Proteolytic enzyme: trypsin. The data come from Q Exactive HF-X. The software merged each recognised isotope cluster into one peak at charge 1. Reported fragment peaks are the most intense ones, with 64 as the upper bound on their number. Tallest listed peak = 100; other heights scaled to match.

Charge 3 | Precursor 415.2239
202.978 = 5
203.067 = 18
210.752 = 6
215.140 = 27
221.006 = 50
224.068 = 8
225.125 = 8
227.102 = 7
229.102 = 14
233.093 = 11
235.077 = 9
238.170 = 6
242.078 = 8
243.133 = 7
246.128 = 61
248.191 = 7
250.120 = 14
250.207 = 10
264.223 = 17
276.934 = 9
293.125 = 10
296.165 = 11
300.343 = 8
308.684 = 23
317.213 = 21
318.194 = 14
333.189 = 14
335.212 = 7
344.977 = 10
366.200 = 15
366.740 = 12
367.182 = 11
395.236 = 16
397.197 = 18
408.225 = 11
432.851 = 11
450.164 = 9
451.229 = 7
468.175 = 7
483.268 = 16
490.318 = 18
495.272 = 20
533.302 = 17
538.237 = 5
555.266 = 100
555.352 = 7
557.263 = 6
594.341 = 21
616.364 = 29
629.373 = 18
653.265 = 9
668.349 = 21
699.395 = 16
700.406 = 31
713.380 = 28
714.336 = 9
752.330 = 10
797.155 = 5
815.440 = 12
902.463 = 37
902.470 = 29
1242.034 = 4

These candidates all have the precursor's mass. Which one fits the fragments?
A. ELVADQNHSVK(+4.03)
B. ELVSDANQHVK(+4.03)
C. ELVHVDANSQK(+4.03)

Selected: B, ELVSDANQHVK(+4.03). b and y ions that find a matching peak: 3 for A, 7 for B and 2 for C.

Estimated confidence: 99%
Explained peaks: y2 +VK(+4.03) at 250.207; y5 +NQH at 629.373; y6 +A at 700.406; y7 +D at 815.440; y7++ at 408.225; y8 +S at 902.463; b2 +EL at 243.133; b2-H2O at 225.125; a2 at 215.140